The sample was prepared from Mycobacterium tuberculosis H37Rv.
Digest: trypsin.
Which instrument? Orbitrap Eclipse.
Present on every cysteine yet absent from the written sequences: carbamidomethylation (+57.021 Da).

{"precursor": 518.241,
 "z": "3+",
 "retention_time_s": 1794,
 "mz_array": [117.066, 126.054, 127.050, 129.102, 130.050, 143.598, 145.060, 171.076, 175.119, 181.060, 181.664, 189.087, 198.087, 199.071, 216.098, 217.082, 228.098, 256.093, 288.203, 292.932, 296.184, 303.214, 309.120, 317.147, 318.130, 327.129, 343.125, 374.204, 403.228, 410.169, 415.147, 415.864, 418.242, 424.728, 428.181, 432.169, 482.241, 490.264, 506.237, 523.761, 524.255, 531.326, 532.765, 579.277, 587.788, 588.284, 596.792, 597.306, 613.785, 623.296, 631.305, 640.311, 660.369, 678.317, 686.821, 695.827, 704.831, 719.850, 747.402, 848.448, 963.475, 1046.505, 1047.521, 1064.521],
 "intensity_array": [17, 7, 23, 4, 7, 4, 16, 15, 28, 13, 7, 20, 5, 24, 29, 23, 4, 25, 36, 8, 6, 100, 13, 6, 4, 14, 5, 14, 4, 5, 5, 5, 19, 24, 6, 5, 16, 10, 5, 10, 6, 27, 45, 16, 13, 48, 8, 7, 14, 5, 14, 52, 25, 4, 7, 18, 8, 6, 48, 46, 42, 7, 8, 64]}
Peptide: GSESQTDTSELDKR
Conf.: 0.99
Other candidates: none close
Mods: none; Chemical formula: C60H101N19O29; Calculated monoisotopic mass: 1551.7013 Da; Matched intensity: 80%; Bonds covered: 12 of 13; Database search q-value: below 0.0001; Protein: Uncharacterized oxidoreductase Rv1543 (Rv1543, P9WGS1); Protein positions: 315-328; Species: Mycobacterium tuberculosis; Neutral mass: 1551.701 Da; Order not fixed by the main ion series: G1-S2
Fragment assignments: 303.214 y2, 1064.521 y9, 640.311 y11^2, 588.284 y10-17^2, 747.402 y6, 848.448 y7, 532.765 y9^2, 963.475 y8, 216.098 internal SQ, 175.119 y1, 531.326 y4, 256.093 b3-18, 660.369 y5, 199.071 internal SE-18, 424.728 y7^2, 127.050 b2-18, 217.082 internal SE, 189.087 internal TS, 418.242 y3, 695.827 y12-18^2, 117.066 a2, 145.060 b2, 482.241 y8^2, 171.076 internal TS-18, 631.305 y11-18^2, 374.204 y6^2, 587.788 y10-18^2, 523.761 y9-18^2, 596.792 y10^2, 704.831 y12^2, 1046.505 y9-18, 317.147 internal SQT, 524.255 y9-17^2, 198.087 internal SQ-18, 343.125 b4-18, 143.598 y2-17^2, 318.130 internal TDT